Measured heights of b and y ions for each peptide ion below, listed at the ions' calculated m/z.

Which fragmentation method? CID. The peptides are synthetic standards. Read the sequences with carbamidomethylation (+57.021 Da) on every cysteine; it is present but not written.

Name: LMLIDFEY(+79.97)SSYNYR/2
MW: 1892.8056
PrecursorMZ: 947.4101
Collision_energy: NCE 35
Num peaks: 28
338.182 50 y2
358.216 150 b3
452.225 190 y3
471.300 150 b4
581.216 60 y8(2+)
586.327 130 b5
615.289 420 y4
654.750 80 y9(2+)
702.321 300 y5
712.264 60 y10(2+)
733.395 200 b6
768.806 280 y11(2+)
789.353 559 y6
825.348 280 y12(2+)
862.438 290 b7
890.868 460 y13(2+)
1032.382 679 y7
1105.468 230 b8
1161.425 380 y8
1192.500 190 b9
1279.532 40 b10
1308.493 689 y9
1423.520 999 y10
1442.595 140 b11
1536.604 320 y11
1556.638 90 b12
1649.688 40 y12
1719.701 60 b13

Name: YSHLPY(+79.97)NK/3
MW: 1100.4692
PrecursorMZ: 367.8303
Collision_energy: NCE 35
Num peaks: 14
147.113 40 y1
251.103 60 b2
261.156 50 y2
301.123 250 y4(2+)
357.665 90 y5(2+)
388.162 140 b3
421.168 30 b6(2+)
426.194 100 y6(2+)
469.710 999 y7(2+)
478.189 40 b7(2+)
501.246 50 b4
504.185 40 y3
601.238 220 y4
714.322 40 y5

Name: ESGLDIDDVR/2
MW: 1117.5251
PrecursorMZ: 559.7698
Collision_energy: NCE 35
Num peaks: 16
175.119 60 y1
217.082 20 b2
274.187 280 y2
387.187 50 b4
389.214 150 y3
451.733 50 y8(2+)
495.249 20 y9(2+)
502.214 40 b5
504.241 909 y4
615.298 50 b6
617.325 549 y5
730.325 20 b7
732.352 999 y6
845.352 150 b8
902.458 110 y8
944.421 20 b9

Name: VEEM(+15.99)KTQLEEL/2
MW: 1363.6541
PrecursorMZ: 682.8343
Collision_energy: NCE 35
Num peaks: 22
229.118 10 b2
261.145 30 y2
358.161 20 b3
390.187 30 y3
430.740 20 y7(2+)
488.244 30 b8(2+)
503.271 60 y4
504.258 40 y8(2+)
505.196 40 b4
552.766 40 b9(2+)
568.779 130 y9(2+)
617.287 360 b10(2+)
631.330 70 y5
633.291 999 b5
732.377 30 y6
734.339 30 b6
860.472 80 y7
862.398 130 b7
975.482 100 b8
1007.508 120 y8
1104.524 140 b9
1136.550 40 y9